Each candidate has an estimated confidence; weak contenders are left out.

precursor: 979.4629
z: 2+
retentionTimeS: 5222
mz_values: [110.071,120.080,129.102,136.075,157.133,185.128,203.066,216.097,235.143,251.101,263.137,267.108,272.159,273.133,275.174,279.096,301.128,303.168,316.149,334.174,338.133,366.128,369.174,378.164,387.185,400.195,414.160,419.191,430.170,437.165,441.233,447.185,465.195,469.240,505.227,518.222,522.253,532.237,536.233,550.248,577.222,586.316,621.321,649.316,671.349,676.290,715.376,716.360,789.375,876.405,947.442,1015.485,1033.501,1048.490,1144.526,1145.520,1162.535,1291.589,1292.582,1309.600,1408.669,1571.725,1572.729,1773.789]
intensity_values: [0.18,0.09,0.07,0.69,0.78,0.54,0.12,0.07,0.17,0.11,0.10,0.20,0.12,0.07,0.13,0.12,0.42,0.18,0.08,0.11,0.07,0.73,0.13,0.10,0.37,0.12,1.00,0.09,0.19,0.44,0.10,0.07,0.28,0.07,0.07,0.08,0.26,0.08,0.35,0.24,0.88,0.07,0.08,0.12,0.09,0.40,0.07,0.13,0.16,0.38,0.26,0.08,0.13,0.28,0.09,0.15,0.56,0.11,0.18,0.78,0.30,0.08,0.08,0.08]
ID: AISDYVFNTASLVYHEE [confident, 99%]
Modifications: none
Formula: C89H128N20O30
Explained intensity: 83%
Bond coverage: 13 of 16
Protein's organism: Homo sapiens
Order not shown by the fragments: A1-I2, H15-E17
Peaks accounted for:
110.071	immonium H
120.080	immonium F
136.075	immonium Y
157.133	a2
185.128	b2
203.066	internal SD
216.097	internal NT
235.143	internal YV-CO
251.101	internal DY-CO
263.137	internal YV
267.108	internal HE
272.159	b3
273.133	internal YH-CO
279.096	internal DY
301.128	internal YH
316.149	internal ISD
366.128	internal SDY
369.174	b4-H2O
378.164	internal DYV
387.185	b4
400.195	internal VYH
414.160	y3
430.170	internal YHE
465.195	internal SDYV
522.253	a5
532.237	b5-H2O
550.248	b5
577.222	y4
621.321	a6
649.316	b6
676.290	y5
789.375	y6
876.405	y7
947.442	y8
1048.490	y9
1144.526	y10-H2O
1162.535	y10
1291.589	y11-H2O
1292.582	y11-NH3
1309.600	y11
1408.669	y12
1571.725	y13
1572.729	y13 isotope
1773.789	y15

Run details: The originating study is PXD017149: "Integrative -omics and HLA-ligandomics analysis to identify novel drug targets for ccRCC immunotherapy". The sample was prepared from Homo sapiens. Sample conditions: material: tumor tissue; clinical group: clear cell renal cell carcinoma; extract: HLA class II peptides (Tü39 and L243 immunoprecipitation). No digest: the peptides were measured without adding a protease. Fragmentation was carried out by HCD, with LTQ Orbitrap as the instrument.